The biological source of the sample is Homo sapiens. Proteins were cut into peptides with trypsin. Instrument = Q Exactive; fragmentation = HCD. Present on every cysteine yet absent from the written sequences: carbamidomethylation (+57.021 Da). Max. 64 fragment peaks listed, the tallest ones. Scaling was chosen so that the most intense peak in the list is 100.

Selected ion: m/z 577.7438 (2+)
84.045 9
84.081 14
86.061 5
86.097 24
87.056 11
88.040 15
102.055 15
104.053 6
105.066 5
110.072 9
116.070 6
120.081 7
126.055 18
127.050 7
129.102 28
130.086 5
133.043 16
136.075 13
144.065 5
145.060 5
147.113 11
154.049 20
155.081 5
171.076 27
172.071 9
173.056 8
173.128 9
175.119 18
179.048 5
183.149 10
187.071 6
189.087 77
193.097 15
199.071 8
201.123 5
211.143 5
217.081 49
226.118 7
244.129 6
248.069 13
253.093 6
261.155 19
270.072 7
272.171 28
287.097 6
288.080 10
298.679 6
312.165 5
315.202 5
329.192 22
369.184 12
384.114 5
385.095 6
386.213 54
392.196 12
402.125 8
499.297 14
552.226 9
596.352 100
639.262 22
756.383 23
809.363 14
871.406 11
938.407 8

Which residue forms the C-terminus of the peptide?
Lysine, symbol K.

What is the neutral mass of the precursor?
A neutral mass of 1153.473 Da follows from (m/z − 1.00728) × 2.

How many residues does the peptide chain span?
Length: 10 residues.

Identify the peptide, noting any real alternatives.
SEEGLSCMNK (high)

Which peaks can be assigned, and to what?
147.113 y1, 261.155 y2, 392.196 y3, 552.226 y4, 639.262 y5, 809.363 y7, 938.407 y8, 217.081 b2, 129.102 y1-H2O, 130.086 y1-NH3, 244.129 y2-NH3, 199.071 b2-H2O, 189.087 a2, 84.045 E-H2O immonium, 84.081 K-NH3 immonium, 86.097 L/I immonium, 87.056 N immonium, 102.055 E immonium, 104.053 M immonium, 133.043 C(cam) immonium

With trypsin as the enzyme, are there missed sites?
No, none.

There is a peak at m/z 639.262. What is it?
Ion: y5. m/z: 639.262. Corresponds to the last 5 residues (SCMNK), charge 1+.

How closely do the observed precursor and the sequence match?
The deviation from the calculated m/z of 577.7445 is -1.1 ppm.

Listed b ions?
b2.